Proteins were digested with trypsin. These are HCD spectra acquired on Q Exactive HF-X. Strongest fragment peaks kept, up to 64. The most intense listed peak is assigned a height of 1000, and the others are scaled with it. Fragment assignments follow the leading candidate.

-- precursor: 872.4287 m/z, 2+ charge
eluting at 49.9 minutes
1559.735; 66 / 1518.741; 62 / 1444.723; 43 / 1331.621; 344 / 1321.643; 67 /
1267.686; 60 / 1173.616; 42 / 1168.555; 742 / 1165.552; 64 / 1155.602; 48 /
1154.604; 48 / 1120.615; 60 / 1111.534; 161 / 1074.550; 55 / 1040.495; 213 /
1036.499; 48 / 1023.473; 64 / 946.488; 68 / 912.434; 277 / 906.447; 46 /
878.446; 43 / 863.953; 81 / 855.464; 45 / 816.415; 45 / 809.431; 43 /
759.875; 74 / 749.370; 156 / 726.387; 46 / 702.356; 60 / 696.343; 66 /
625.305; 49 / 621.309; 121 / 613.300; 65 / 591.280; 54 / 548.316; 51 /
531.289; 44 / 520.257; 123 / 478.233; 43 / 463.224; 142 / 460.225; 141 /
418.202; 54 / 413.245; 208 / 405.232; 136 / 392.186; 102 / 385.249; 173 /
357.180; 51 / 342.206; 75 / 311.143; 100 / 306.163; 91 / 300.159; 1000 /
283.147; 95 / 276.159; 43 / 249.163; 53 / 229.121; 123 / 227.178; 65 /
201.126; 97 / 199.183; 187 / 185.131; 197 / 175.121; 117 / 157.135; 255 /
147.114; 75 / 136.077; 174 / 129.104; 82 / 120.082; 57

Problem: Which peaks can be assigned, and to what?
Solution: {"y1 +R": 175.121, "y2 +M": 306.163, "y3 +V": 405.232, "y4 +D": 520.257, "y5 +T": 621.309, "y6 +Q": 749.370, "y7 +Y": 912.434, "y8 +Q": 1040.495, "y9 +A": 1111.534, "y10 +G": 1168.555, "y11 +Y": 1331.621, "y13 +DL": 1559.735, "b2 +AI": 185.131, "b3 +D": 300.159, "b4 +L": 413.245, "y8-NH3": 1023.473, "a2": 157.135, "a4": 385.249, "internal-ID-CO": 201.126, "internal-ID": 229.121, "internal-IDL": 342.206, "internal-DLY": 392.186, "imm. Y": 136.077}

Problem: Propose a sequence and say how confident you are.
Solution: AIDLYGAQYQTDVMR - 90%

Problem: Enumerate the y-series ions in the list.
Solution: y1, y2, y3, y4, y5, y6, y7, y8, y9, y10, y11 and y13.

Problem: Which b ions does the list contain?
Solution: b2, b3 and b4.

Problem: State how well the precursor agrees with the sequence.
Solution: Computed m/z 872.4222, giving +7.5 ppm error.

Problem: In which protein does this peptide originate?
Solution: Insulinase family protein (KII88_03205, A0AB35FYN2, Leuconostoc gelidum), residues 66 to 80.